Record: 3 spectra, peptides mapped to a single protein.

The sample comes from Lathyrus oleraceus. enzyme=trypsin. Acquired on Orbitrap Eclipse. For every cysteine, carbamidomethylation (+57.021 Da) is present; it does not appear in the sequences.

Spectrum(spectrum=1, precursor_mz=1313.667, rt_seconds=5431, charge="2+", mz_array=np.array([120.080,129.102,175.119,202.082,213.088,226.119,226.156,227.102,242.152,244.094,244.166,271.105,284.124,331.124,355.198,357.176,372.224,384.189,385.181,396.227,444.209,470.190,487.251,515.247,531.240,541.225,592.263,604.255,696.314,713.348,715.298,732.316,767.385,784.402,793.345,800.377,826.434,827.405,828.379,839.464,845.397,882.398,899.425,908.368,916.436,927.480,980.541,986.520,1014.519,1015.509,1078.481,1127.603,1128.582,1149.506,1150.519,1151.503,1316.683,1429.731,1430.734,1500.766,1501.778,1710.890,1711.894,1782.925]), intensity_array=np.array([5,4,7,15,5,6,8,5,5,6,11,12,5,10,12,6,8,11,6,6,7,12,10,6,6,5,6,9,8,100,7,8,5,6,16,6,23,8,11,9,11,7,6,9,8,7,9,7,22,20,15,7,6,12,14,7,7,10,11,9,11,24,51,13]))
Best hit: NSSLSDQLAPLANSTLSTLPEDQPK [99%]
Labelled peaks: 129.102 y1-H2O, 202.082 b2, 226.119 QP internal, 226.156 y2-H2O, 227.102 PE internal, 242.152 QL internal, 244.094 DQ internal, 244.166 y2, 271.105 b3-H2O, 331.124 SDQ internal, 355.198 y3-NH3, 357.176 DQL internal, 372.224 y3, 384.189 b4-H2O, 396.227 PLAN internal, 444.209 LSDQ internal, 470.190 PEDQ internal, 487.251 y4, 604.255 b6, 696.314 y6-NH3, 713.348 y6, 715.298 b7-NH3, 732.316 b7, 826.434 y7, 828.379 b8-NH3, 845.397 b8, 899.425 b9-NH3, 916.436 b9, 927.480 y8, 1014.519 y9, 1127.603 y10, 1429.731 y13, 1430.734 y13 13C, 1500.766 y14, 1501.778 y14 13C, 1710.890 y16

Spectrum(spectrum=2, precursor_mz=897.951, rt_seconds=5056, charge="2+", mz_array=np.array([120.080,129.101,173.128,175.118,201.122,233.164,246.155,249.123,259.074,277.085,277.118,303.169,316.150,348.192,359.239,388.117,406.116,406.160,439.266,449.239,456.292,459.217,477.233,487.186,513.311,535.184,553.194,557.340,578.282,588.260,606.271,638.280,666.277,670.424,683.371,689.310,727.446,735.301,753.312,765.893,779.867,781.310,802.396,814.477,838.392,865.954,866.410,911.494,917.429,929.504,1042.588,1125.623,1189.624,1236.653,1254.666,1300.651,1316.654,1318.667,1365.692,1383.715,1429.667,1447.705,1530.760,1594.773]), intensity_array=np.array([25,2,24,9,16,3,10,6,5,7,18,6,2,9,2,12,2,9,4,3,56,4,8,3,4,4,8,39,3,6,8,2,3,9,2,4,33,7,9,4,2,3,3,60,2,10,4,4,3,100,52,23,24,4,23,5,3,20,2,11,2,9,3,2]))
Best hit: SLFEEM[Oxidation]IDSGITPIAR [99%]
Labelled peaks: 120.080 Imm-F, 173.128 a2, 175.118 y1, 201.122 b2, 246.155 y2, 249.123 FE-CO internal, 259.074 EM[Oxidation]-H2O internal, 277.085 EM[Oxidation] internal, 277.118 FE internal, 316.150 IDS internal, 348.192 b3, 359.239 y3, 406.160 FEE internal, 439.266 y4-NH3, 449.239 a4, 456.292 y4, 477.233 b4, 553.194 FEEM[Oxidation] internal, 557.340 y5, 578.282 a5, 588.260 b5-H2O, 606.271 b5, 670.424 y6, 689.310 b6-CH4SO, 727.446 y7, 735.301 b6-H2O, 753.312 b6, 802.396 b7-CH4SO, 814.477 y8, 865.954 p-CH4SO++, 911.494 y9-H2O, 917.429 b8-CH4SO, 929.504 y9, 1042.588 y10, 1125.623 y11-CH4SO, 1189.624 y11, 1254.666 y12-CH4SO, 1300.651 y12-H2O, 1318.667 y12, 1383.715 y13-CH4SO, 1447.705 y13, 1594.773 y14

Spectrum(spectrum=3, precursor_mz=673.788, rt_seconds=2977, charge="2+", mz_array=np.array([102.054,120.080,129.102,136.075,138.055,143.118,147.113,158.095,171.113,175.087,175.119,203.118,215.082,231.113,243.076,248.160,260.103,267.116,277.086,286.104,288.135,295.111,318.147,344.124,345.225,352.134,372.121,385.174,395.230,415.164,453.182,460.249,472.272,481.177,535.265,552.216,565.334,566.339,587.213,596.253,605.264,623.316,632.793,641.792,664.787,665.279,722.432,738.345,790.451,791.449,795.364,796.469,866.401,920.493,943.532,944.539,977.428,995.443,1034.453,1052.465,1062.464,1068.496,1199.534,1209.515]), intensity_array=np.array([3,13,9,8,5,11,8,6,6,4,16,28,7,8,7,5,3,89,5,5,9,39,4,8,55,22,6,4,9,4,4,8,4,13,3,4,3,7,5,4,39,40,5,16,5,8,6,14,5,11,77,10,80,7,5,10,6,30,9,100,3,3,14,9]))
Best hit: M[Oxidation]FGEAGDYDGIR [99%]
Labelled peaks: 102.054 Imm-E, 120.080 Imm-F, 136.075 Imm-Y, 143.118 GI-CO internal, 158.095 y1-NH3, 171.113 GI internal, 175.119 y1, 231.113 b2-CH4SO, 267.116 a2, 288.135 b3-CH4SO, 295.111 b2, 345.225 y3, 352.134 b3, 453.182 a4, 460.249 y4, 481.177 b4, 552.216 b5, 623.316 y5, 641.792 p-CH4SO++, 664.787 p-H2O++, 665.279 p-NH3++, 738.345 y6, 795.364 y7, 866.401 y8, 977.428 y9-H2O, 995.443 y9, 1034.453 y10-H2O, 1052.465 y10, 1199.534 y11

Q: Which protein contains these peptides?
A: Smr domain-containing protein (KIW84_042400, A0A9D4XCB9, Pisum sativum).

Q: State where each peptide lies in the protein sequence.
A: NSSLSDQLAPLANSTLSTLPEDQPK (61-85), MFGEAGDYDGIR (302-313), SLFEEMIDSGITPIAR (349-364).

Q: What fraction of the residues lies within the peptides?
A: They cover 7% of the protein, 53 of its 713 residues.